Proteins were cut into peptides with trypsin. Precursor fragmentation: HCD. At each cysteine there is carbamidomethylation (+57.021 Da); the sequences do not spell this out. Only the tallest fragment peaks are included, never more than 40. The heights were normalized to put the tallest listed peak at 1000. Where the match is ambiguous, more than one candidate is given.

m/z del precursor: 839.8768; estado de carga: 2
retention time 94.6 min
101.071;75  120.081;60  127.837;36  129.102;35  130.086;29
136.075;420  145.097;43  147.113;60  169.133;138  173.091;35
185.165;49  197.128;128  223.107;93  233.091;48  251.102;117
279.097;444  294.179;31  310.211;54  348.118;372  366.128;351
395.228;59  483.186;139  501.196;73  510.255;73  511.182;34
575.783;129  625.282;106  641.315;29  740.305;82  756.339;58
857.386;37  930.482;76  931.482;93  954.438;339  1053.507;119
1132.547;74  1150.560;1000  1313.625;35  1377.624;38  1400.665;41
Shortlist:
1) YDSYPVLTDDDTFK | 0.99
Molecular formula: C76H107N15O28; Matched intensity: 83%; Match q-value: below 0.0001
Matched peaks: imm F at 120.081; y1-H2O at 129.102; y1-NH3 at 130.086; imm Y at 136.075; y1 at 147.113; int(PV-CO) at 169.133; int(PV) at 197.128; a2 at 251.102; b2 at 279.097; y2 at 294.179; int(PVL) at 310.211; b3-H2O at 348.118; b3 at 366.128; y3 at 395.228; y4 at 510.255; b4-H2O at 511.182; y10++ at 575.783; y5 at 625.282; int(PVLTDD) at 641.315; y6 at 740.305; y8 at 954.438; y9 at 1053.507; y10-H2O at 1132.547; y10 at 1150.560; y11 at 1313.625; y12 at 1400.665